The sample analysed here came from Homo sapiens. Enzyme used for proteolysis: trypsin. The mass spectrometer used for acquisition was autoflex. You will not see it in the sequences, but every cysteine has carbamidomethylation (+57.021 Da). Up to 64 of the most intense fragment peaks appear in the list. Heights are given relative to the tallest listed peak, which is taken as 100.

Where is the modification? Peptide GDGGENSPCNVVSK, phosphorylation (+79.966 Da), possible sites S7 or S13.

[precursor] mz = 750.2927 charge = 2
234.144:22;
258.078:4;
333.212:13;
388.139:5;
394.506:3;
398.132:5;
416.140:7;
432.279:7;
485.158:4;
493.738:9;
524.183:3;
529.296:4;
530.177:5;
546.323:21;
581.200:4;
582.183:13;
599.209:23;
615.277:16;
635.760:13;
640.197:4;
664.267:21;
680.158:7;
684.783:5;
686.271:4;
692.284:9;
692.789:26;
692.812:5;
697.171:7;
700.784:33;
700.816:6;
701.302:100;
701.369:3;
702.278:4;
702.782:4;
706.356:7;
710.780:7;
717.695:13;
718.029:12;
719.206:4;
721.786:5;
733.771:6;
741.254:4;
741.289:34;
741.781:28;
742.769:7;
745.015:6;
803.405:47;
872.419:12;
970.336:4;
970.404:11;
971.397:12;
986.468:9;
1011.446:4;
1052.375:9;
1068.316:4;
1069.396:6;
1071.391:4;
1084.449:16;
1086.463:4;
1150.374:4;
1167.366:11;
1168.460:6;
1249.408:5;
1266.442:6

S7 is the site: GDGGENS(+79.97)PCNVVSK. When tested against y2+ at 234.144, y5+ at 546.323 and y7+ at 803.405, the placement at S7 holds and the placement at S13 does not.

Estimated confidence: 0.99
Fragment ions:
234.144	y2+
333.212	y3+
398.132	b5-H2O+
416.140	b5+
432.279	y4+
493.738	y9-H3PO4++
529.296	y5-NH3+
530.177	b6+
546.323	y5+
599.209	b7-H3PO4+
615.277	y12-H3PO4++
635.760	y11++
664.267	y12++
680.158	b7-NH3+
697.171	b7+
701.302	precursor-H3PO4++
706.356	y6+
721.786	y13++
741.289	precursor-H2O++
741.781	precursor-NH3++
803.405	y7+
872.419	y8-H3PO4+
970.336	b10-H3PO4+
970.404	y8+
986.468	y9-H3PO4+
1068.316	b10+
1069.396	b11-H3PO4+
1084.449	y9+
1167.366	b11+
1168.460	b12-H3PO4+
1249.408	b12-NH3+
1266.442	b12+